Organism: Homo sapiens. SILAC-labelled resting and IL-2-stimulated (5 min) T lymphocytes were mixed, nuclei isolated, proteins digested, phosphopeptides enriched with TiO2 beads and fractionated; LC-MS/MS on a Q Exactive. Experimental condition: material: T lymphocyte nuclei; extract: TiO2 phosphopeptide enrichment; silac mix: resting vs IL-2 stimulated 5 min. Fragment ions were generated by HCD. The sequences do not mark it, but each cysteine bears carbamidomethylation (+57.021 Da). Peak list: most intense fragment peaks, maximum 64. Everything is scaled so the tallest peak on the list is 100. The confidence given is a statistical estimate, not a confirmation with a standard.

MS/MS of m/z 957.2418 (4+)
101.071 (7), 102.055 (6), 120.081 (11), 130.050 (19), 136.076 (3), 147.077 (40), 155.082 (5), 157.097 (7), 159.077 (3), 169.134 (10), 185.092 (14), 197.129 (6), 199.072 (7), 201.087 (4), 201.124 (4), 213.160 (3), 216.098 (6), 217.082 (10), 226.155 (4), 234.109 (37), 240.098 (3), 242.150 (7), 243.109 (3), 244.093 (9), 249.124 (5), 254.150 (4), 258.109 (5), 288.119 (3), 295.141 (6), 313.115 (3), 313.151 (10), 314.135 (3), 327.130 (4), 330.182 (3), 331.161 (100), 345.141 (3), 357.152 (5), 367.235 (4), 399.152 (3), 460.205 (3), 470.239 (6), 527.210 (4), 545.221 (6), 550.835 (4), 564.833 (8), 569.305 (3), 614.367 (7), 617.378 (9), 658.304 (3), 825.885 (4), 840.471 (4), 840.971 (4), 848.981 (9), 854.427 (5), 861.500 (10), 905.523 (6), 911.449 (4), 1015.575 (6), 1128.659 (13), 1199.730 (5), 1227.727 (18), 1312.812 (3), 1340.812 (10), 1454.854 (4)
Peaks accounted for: 147.077 (y1 +Q) | 234.109 (y2 +S) | 331.161 (y3 +P) | 460.205 (y4 +E) | 249.124 (b2 +FT) | 617.378 (b5 +VIR) | 861.500 (b7 +PF) | 1015.575 (b9 +PG) | 1128.659 (b10 +L) | 564.833 (b10++) | 1227.727 (b11 +V) | 614.367 (b11++) | 1340.812 (b12 +I) | 1454.854 (b13 +N) | 848.981 (b15++ +NQ) | 905.523 (b16++ +L) | 130.050 (y1-NH3) | 216.098 (y2-H2O) | 217.082 (y2-NH3) | 313.151 (y3-H2O) | 314.135 (y3-NH3) | 330.182 (b3-H2O) | 840.471 (b15-NH3++) | 1199.730 (a11) | 1312.812 (a12) | 155.082 (int PG) | 157.097 (int PS-CO) | 159.077 (int SA) | 169.134 (int PV-CO) | 185.092 (int PS) | 197.129 (int PV) | 201.087 (int AE) | 201.124 (int TV) | 213.160 (int VI) | 240.098 (int QE-H2O) | 242.150 (int QL) | 243.109 (int NQ) | 244.093 (int DQ) | 254.150 (int GPV) | 258.109 (int QE) | 288.119 (int ESA) | 327.130 (int QSE-H2O) | 345.141 (int QSE) | 357.152 (int NNQ) | 367.235 (int PGLV) | 470.239 (int INNQ) | 101.071 (imm(Q)) | 102.055 (imm(E)) | 120.081 (imm(F)) | 840.971 (b15-NH3++ isotope)
Peptide: FTVIRPFPGLVINNQLVDQSESEGPVIQESAEPSQ with an M+1 precursor (0.90)
Mods: none | Chemical formula: C169H266N44O57 | Protein match: General transcription factor II-I (GTF2I, P78347) | Precursor neutral mass: 3824.938 Da (M+1 peak) | Order taken from the database: F1-T2, V3-R5, P6-F7, P8-G9, N14-Q15, V17-A31